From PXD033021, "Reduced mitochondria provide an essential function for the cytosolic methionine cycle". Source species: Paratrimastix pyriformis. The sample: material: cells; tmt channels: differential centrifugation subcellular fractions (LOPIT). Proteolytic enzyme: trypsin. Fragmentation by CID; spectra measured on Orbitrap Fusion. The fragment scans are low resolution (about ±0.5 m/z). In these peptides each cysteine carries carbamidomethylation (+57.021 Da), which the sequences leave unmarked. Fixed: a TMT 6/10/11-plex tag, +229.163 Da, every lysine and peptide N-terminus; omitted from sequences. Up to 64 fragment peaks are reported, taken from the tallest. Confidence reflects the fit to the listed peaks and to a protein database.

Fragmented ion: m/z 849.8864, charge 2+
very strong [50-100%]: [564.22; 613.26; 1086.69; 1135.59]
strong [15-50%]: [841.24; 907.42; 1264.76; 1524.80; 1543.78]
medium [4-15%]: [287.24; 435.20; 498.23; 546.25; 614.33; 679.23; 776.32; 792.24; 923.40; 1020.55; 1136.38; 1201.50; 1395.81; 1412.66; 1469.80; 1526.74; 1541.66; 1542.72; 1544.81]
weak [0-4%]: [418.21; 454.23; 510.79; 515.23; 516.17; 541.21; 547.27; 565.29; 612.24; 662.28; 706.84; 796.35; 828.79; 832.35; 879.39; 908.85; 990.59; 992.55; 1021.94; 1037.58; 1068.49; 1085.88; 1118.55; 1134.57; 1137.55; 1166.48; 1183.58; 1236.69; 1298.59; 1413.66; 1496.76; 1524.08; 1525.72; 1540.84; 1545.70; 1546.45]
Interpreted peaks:
y8 1086.69
b4 613.26
b8 1135.59
y4 564.22
prec-H2O++ 841.24
b9 1264.76
b6 907.42
b11 1524.80
b7 1020.55
y3 435.20
b5 776.32
y11 1412.66
y4-H2O 546.25
b10 1395.81
y7 923.40
y5 679.23
y6 792.24
y9 1201.50
b4 isotope 614.33
b3 498.23
y4 isotope 565.29
b11 isotope 1525.72
a7 992.55
y11++ 706.84
y5-NH3 662.28
a6 879.39
y11 isotope 1413.66
Sequence: GPNDYMLDEMER - near certain
PTMs: only the fixed ones; Molecular formula: C68[13C]4H112N17[15N]O25S2; Error: -0.6 ppm; Matched intensity: 80%; Cleavages seen: 10 of 11; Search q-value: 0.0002; Species: Paratrimastix pyriformis